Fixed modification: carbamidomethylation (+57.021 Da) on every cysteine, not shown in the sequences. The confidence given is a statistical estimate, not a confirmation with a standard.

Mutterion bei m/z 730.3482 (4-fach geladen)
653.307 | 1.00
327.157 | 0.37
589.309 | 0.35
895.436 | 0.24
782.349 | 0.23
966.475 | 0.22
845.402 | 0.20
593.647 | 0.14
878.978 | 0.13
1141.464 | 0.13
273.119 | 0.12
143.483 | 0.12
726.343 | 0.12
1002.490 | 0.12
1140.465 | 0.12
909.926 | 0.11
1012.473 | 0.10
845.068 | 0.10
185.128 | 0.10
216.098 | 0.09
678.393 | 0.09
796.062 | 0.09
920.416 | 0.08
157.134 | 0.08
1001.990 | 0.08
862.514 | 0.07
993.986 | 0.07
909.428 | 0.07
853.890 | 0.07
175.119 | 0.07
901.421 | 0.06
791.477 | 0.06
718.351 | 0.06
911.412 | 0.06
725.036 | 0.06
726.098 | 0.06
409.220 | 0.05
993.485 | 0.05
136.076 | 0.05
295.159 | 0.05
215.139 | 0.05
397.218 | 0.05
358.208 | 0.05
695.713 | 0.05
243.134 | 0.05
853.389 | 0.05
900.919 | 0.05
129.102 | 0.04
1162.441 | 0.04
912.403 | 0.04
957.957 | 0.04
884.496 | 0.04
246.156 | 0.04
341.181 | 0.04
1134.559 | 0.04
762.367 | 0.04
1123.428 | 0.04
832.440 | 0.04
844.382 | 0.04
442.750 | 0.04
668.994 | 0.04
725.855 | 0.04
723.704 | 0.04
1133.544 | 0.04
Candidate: TNGIMTGGYNDPGNKPALIALEPM(ox)YAR + a potassium ion in place of a proton (+37.956 Da) (site open) (0.40)
Ions assigned:
imm Y	136.076
internal AL-CO	157.134
y1	175.119
internal AL	185.128
internal LE-CO	215.139
b2	216.098
internal LE	243.134
y2	246.156
b3	273.119
y5-CH4SO^2	295.159
y5^2	327.157
internal PGNK	397.218
y3	409.220
y5-CH4SO	589.309
y5	653.307
y6-CH4SO	718.351
p-NH3^4	726.098
p-NH3^4 iso1	726.343
y6	782.349
y23^3	845.068
y23^3 iso1	845.402
y16^2	878.978
y7	895.436
b18-H2O^2	911.412
b18^2	920.416
y8	966.475
b20^2	1012.473
b22^2	1133.544
b11	1162.441

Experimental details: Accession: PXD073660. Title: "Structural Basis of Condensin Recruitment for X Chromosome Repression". The sample analysed here came from Caenorhabditis elegans. Enzyme used for proteolysis: trypsin. Spectra from Orbitrap Ascend.